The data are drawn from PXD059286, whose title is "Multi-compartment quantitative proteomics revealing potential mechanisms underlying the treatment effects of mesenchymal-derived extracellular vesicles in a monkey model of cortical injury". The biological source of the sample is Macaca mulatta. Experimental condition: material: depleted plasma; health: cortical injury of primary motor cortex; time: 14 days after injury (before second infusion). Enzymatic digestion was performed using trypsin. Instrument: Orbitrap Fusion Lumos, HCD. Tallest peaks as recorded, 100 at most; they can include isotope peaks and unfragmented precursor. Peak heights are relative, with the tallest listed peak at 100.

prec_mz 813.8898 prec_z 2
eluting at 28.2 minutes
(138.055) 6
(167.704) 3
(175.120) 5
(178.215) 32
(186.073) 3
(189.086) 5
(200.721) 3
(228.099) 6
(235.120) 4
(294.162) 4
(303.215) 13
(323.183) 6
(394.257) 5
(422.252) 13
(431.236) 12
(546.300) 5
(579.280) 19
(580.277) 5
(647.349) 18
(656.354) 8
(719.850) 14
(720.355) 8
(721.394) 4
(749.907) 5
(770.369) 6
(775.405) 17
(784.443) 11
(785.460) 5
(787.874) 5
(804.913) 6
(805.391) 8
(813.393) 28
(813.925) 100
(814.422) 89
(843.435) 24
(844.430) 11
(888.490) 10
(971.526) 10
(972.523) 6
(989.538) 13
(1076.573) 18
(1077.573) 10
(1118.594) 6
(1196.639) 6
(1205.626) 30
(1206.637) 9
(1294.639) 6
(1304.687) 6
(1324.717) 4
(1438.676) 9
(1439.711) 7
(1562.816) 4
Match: STGSW[+31.9898]STLQTQDRK - probable, 90%
PTMs: dioxidation on W5
Labelled peaks: [(189.086, "b2"), (228.099, "b3-H2O"), (303.215, "y2"), (546.300, "y4"), (647.349, "y5"), (719.850, "y12++"), (720.355, "y12++ iso1"), (770.369, "y13++"), (775.405, "y6"), (888.490, "y7"), (971.526, "y8-H2O"), (972.523, "y8-H2O iso1"), (989.538, "y8"), (1076.573, "y9"), (1077.573, "y9 iso1"), (1294.639, "y10"), (1438.676, "y12")]